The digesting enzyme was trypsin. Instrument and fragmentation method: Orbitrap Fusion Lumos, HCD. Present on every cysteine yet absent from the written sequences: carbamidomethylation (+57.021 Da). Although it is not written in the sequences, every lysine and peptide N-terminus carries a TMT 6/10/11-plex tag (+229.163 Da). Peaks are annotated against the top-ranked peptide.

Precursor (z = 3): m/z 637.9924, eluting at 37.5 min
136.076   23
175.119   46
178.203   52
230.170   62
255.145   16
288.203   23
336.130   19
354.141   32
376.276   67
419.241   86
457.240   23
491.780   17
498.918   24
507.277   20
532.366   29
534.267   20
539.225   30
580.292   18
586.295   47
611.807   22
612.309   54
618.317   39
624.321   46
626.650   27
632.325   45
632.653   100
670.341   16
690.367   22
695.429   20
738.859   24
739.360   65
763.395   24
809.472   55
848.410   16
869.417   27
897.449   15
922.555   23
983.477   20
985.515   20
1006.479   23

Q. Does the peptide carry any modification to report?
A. Negative.

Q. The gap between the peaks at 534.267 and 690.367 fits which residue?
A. The spacing of 156.100 matches arginine (R), whose residue mass is 156.101.

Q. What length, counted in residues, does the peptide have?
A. 14 residues.

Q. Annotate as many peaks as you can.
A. [(175.12, "y(1)"), (419.24, "y(3)"), (534.27, "y(4)"), (690.37, "y(5)"), (507.28, "b(3)"), (670.34, "b(4)"), (457.24, "b(6)++"), (611.81, "b(9)++"), (255.15, "y(2)-NH3"), (739.36, "b(5)-H2O"), (738.86, "b(11)-NH3++"), (136.08, "imm. Y"), (230.17, "tag ion")]

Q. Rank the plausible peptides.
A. {"GYGYSRPPDRDFPR": 0.99}

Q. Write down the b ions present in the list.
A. b3, b4, b6 and b9.